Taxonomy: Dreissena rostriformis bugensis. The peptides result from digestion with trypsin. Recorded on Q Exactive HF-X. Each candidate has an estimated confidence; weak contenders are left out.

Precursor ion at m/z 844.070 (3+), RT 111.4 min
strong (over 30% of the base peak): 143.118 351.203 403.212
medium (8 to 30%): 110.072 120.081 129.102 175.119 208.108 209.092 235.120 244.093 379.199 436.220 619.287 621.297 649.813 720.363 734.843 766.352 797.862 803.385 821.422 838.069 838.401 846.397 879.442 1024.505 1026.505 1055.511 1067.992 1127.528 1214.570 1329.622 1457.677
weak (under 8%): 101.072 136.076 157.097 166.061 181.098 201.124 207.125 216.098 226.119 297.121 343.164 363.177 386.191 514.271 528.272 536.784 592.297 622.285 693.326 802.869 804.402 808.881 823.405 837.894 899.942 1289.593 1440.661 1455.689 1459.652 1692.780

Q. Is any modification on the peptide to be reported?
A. No.

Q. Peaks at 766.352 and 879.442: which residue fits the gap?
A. Gap of 113.090 observed, consistent with residue mass 113.084 for leucine or isoleucine (L/I).

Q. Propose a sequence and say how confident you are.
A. QPGIGGEVTPHQDSTFLFTDPMR, near certain, 99%

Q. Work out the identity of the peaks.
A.
101.072 a(1)
110.072 immonium H
120.081 immonium F
175.119 y(1)
201.124 int VT
207.125 int PH-CO
208.108 b(2)-H2O
209.092 b(2)-NH3
216.098 int QD-CO
226.119 b(2)
235.120 int PH
244.093 int QD
343.164 int GGEV
363.177 int PHQ
379.199 b(4)-NH3
386.191 y(3)-NH3
403.212 y(3)
436.220 b(5)-NH3
528.272 b(11)-H2O 2+
592.297 b(12)-H2O 2+
619.287 y(5)
621.297 b(7)-H2O
622.285 b(7)-NH3
649.813 b(13)-H2O 2+
693.326 b(14)-H2O 2+
720.363 b(8)-H2O
766.352 y(6)
797.862 y(13) 2+
821.422 b(9)-H2O
837.894 y(14)-NH3 2+
838.069 precursor-H2O 3+
838.401 precursor-NH3 3+
846.397 y(14) 2+
879.442 y(7)
1026.505 y(8)
1055.511 b(11)-H2O
1067.992 y(19) 2+
1214.570 y(10)
1329.622 y(11)
1440.661 y(12)-NH3
1457.677 y(12)

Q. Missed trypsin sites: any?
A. None.